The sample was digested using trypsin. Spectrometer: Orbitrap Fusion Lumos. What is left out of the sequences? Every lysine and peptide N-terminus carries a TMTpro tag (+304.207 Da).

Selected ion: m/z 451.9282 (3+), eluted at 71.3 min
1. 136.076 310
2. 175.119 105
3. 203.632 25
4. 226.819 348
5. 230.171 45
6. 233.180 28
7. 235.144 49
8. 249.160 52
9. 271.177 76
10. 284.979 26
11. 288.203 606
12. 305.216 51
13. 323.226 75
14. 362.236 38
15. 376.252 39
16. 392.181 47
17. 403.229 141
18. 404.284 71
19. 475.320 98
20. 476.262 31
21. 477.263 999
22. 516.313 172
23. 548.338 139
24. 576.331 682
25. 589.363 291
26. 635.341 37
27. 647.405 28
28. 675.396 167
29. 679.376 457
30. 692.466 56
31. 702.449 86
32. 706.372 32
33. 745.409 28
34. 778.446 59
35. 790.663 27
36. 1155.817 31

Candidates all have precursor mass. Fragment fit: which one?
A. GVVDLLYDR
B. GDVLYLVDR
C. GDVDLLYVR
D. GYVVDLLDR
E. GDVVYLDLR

Option E, GDVVYLDLR. Totals of matched b and y ions: 4 for A, 5 for B, 5 for C, 4 for D and 10 for E.

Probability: 99%
Peak identities:
136.076 immonium Y
175.119 y1
271.177 y2-NH3
288.203 y2
305.216 intact tag
362.236 b1
392.181 int(YLD)
403.229 y3
477.263 b2
516.313 y4
548.338 a3
576.331 b3
647.405 a4
675.396 b4
679.376 y5
778.446 y6